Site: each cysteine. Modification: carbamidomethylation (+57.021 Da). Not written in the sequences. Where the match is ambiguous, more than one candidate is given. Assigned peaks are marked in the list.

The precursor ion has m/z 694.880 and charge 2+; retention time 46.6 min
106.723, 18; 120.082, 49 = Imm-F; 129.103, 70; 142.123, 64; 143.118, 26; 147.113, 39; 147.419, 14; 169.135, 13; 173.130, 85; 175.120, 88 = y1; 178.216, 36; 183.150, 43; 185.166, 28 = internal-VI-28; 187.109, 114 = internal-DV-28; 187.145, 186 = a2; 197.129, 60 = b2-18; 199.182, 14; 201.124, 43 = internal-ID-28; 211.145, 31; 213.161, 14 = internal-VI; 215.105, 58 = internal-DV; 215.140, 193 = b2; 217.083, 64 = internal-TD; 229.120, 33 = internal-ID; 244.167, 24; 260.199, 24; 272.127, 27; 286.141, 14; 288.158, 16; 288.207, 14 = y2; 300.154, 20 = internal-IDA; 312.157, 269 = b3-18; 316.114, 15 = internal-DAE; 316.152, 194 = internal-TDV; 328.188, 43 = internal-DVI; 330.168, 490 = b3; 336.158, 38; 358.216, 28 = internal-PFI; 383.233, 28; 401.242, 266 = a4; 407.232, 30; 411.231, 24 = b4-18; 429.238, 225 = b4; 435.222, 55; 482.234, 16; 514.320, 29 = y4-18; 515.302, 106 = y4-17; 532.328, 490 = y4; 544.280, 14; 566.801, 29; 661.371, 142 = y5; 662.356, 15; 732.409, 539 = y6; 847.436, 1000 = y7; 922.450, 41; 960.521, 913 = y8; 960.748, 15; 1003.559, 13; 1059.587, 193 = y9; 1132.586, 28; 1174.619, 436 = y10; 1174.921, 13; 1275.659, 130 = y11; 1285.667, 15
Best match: ITDVIDAEPFIR (confidence 0.99)
Formula: C63H101N15O20
Monoisotopic mass: 1387.7347 Da
Share of listed intensity explained: 88%
Cleavages seen: 10 of 11
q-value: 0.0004
Observed mass: 1387.745 Da

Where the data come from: Synthetic tryptic peptide pools, 1 h LC gradient, Orbitrap Fusion Lumos, DDA with HCD, ion trap CID, ETD fragmentation methods. Sample details: run type: standard; material: synthetic tryptic peptide pool. Dissociation method: HCD. These are synthetic peptides, not a digest.